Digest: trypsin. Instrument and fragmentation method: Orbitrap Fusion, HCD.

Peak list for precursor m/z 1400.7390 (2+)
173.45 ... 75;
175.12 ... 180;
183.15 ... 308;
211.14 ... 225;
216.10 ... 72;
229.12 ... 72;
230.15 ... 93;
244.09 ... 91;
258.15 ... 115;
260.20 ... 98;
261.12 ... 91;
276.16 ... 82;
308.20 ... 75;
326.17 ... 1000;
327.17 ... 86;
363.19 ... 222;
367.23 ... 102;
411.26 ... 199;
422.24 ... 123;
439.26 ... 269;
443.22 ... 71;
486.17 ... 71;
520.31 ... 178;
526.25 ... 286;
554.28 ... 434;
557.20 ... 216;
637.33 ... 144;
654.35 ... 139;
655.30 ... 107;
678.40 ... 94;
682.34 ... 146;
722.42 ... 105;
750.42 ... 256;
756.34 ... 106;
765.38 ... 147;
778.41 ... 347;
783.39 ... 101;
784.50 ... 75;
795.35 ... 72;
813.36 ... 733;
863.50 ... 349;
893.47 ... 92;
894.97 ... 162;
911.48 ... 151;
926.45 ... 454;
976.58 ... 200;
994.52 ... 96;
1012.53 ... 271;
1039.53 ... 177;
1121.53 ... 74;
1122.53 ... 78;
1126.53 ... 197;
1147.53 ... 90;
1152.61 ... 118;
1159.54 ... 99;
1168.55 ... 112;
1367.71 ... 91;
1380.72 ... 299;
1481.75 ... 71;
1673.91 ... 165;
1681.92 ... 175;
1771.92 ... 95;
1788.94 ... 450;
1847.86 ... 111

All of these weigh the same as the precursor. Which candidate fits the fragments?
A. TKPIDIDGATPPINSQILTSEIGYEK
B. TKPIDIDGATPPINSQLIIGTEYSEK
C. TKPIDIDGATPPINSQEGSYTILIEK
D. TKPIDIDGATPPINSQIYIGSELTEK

TKPIDIDGATPPINSQLIIGTEYSEK, option B. Matching b and y ions: 11 for A, 16 for B, 9 for C and 10 for D.

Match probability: 0.99
Peaks accounted for: 230.15: b(2) | 244.09: DGA internal | 258.15: y(2)-H2O | 276.16: y(2) | 308.20: PPI internal | 326.17: PID internal | 363.19: y(3) | 422.24: PPIN internal | 439.26: PIDI internal | 443.22: INSQ internal | 526.25: y(4) | 554.28: PIDID internal | 637.33: PPINSQ internal | 655.30: y(5) | 756.34: y(6) | 795.35: y(7)-H2O | 813.36: y(7) | 893.47: b(9)-H2O | 894.97: y(16)++ | 911.48: b(9) | 926.45: y(8) | 994.52: b(10)-H2O | 1012.53: b(10) | 1039.53: y(9) | 1152.61: y(10) | 1367.71: y(12) | 1481.75: y(13) | 1771.92: y(16)-NH3 | 1788.94: y(16)